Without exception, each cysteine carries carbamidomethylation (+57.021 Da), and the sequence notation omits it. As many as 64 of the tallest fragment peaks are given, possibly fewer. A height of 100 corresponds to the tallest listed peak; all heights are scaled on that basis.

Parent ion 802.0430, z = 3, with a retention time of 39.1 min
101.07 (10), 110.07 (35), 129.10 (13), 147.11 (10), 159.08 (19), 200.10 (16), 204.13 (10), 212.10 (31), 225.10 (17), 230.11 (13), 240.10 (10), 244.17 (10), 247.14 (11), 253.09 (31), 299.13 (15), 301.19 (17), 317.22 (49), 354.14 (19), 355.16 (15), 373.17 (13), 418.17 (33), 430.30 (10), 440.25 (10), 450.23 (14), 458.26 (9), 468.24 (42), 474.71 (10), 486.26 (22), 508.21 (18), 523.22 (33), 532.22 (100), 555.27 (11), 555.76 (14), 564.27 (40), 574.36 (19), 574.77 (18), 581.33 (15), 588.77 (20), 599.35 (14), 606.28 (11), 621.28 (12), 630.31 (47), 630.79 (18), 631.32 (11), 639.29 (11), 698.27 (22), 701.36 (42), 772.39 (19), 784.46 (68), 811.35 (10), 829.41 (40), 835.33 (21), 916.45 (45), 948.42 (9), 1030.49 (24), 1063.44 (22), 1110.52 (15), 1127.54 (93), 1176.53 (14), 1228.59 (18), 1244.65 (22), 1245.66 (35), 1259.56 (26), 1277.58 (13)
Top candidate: [+27.9949]-SHTSEGAHLDITPNSGAAGNSAGPK (0.35) or S[+27.9949]HTSEGAHLDITPNSGAAGNSAGPK (0.20) or SHT[+27.9949]SEGAHLDITPNSGAAGNSAGPK (0.15)
These differ only in where the modification sits.
Neutral mass: 2403.107 Da
Ion assignments (first sequence): 110.07 (immonium H), 129.10 (y1-H2O), 147.11 (y1), 159.08 (internal SA), 200.10 (internal GAA), 212.10 (internal PN), 225.10 (a2), 244.17 (y2), 253.09 (b2), 299.13 (internal PNS), 301.19 (y3), 354.14 (b3), 418.17 (b8(2+)), 474.71 (b9(2+)), 523.22 (b10-H2O(2+)), 532.22 (b10(2+)), 555.27 (y13-H2O(2+)), 555.76 (y13-NH3(2+)), 564.27 (y13(2+)), 588.77 (b11(2+)), 639.29 (b12(2+)), 698.27 (b7), 701.36 (y8), 772.39 (y9), 829.41 (y10), 835.33 (b8), 916.45 (y11), 948.42 (b9), 1030.49 (y12), 1063.44 (b10), 1110.52 (y13-NH3), 1127.54 (y13), 1176.53 (b11), 1228.59 (y14), 1259.56 (b12-H2O), 1277.58 (b12)

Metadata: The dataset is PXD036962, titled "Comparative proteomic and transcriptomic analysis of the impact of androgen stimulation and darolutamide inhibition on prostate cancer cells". Origin (species): Homo sapiens. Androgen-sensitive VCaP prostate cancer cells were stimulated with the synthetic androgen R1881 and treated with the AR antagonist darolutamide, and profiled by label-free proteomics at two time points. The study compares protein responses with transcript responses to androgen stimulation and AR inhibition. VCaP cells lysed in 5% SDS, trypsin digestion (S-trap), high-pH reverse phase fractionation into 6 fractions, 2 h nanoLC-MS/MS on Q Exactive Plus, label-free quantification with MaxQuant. The sample: strain: VCaP; material: prostate cancer cell line. Proteins were proteolysed with trypsin. The spectra come from Q Exactive Plus, and fragmentation was by HCD.